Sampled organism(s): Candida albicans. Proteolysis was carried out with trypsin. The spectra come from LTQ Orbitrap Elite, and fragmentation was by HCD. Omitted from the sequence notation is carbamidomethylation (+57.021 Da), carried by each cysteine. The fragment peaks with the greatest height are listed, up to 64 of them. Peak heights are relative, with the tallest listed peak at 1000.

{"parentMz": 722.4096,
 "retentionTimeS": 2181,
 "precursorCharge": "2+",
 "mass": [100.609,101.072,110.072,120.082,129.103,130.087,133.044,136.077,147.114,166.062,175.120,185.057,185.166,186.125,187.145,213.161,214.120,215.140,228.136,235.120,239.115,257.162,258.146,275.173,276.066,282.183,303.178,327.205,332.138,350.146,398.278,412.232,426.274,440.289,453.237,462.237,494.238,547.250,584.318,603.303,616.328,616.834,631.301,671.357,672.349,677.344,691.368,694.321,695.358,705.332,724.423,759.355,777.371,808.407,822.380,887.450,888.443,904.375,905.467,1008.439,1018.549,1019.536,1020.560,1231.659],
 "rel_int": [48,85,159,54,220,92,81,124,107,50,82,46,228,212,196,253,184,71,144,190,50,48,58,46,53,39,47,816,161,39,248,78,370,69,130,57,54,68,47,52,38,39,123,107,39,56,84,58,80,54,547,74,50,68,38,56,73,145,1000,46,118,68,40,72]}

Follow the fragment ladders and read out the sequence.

The precursor ion at m/z 722.4096 carries charge 2+, so its neutral mass is 1442.805 Da.

y ladder from the C-terminus, baseline water + proton = 19.018:
y1 147.114: +128.096 = K
y2 275.173: +128.059 = Q
y3 412.232: +137.059 = H
y5 584.318: +172.086 = perhaps A + T (order unknown)
y6 671.357: +87.039 = S
y7 808.407: +137.050 = H
y8 905.467: +97.060 = P
y9 1018.549: +113.082 = L/I
y11 1231.659: +213.110 = perhaps G + R, or N + V (order unknown)
Last y ion to whole peptide (MH+): 212.15 = perhaps L/I + V (order unknown)

b ladder from the N-terminus, baseline proton = 1.007:
b2 213.161: +212.154 = perhaps L/I + V (order unknown)
b3 327.205: +114.044 = N
b4 426.274: +99.069 = V

From these steps alone: [212.154]NVLPHS[172.086]HQK. L stands for leucine or isoleucine, which have the same mass.

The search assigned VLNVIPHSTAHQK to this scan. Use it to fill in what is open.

The gap of 212.154 is VL, calculated 212.152.
The gap of 172.086 is TA, calculated 172.085.
Calculated mass 1442.799 Da; observed 1442.805 Da.

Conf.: almost certain
Peak assignments: Imm-Q at 101.072; Imm-H at 110.072; y1-H2O at 129.103; y1-NH3 at 130.087; y1 at 147.114; a2 at 185.166; internal NV-CO at 186.125; b2 at 213.161; internal NV at 214.120; internal LN at 228.136; internal PH at 235.120; y2-H2O at 257.162; y2-NH3 at 258.146; y2 at 275.173; b3 at 327.205; a4 at 398.278; y3 at 412.232; b4 at 426.274; internal LNVI at 440.289; y8++ at 453.237; internal PHSTA at 494.238; y5 at 584.318; y11++ at 616.328; y11++ isotope at 616.834; internal PHSTAH at 631.301; y6 at 671.357; y7 at 808.407; y8-H2O at 887.450; y8-NH3 at 888.443; y8 at 905.467; y9 at 1018.549; y11 at 1231.659